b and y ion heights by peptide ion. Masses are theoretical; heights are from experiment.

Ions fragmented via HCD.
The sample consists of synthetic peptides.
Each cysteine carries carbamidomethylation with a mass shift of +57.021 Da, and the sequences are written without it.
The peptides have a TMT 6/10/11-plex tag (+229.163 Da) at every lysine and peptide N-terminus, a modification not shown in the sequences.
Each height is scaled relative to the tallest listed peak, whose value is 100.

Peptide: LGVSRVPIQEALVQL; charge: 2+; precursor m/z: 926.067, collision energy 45
132.102 : 17.0 = y1; 260.160 : 5.0 = y2
343.254 : 34.0 = b1; 359.229 : 1.0 = y3
400.276 : 32.0 = b2; 469.803 : 10.0 = b7^2
499.344 : 44.0 = b3; 526.345 : 11.0 = b8^2
586.376 : 20.0 = b4; 590.374 : 57.0 = b9^2
654.896 : 100.0 = b10^2; 690.414 : 30.0 = b11^2
742.477 : 22.0 = b5; 746.956 : 4.0 = b12^2
841.546 : 4.0 = b6; 1051.682 : 7.0 = b8
1179.741 : 5.0 = b9; 1308.784 : 23.0 = b10
1379.821 : 5.0 = b11

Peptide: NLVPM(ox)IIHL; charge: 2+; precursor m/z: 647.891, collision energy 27
269.161 : 100.0 = y2; 344.213 : 3.0 = b1
382.245 : 14.0 = y3; 495.329 : 2.0 = y4
556.366 : 52.0 = b3; 582.344 : 84.0 = b8^2
739.417 : 12.0 = y6; 800.454 : 14.0 = b5
838.486 : 1.0 = y7; 913.538 : 24.0 = b6
1026.622 : 52.0 = b7

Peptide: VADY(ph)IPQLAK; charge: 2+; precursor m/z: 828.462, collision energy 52
329.239 : 36.0 = b1; 376.276 : 15.0 = y1
400.276 : 17.0 = b2; 447.313 : 13.0 = y2
515.303 : 100.0 = b3; 560.397 : 6.0 = y3
688.456 : 2.0 = y4; 758.332 : 11.0 = b4
785.508 : 4.0 = y5; 871.416 : 2.0 = b5

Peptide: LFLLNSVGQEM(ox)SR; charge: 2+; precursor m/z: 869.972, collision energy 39
175.119 : 31.0 = y1; 262.151 : 16.0 = y2
343.254 : 100.0 = b1; 409.186 : 3.0 = y3
490.323 : 74.0 = b2; 603.407 : 60.0 = b3
716.491 : 31.0 = b4; 723.309 : 3.0 = y6
830.534 : 23.0 = b5; 917.566 : 21.0 = b6
1016.634 : 9.0 = b7; 1023.452 : 3.0 = y9
1136.536 : 3.0 = y10; 1201.714 : 5.0 = b9
1249.620 : 3.0 = y11; 1330.757 : 3.0 = b10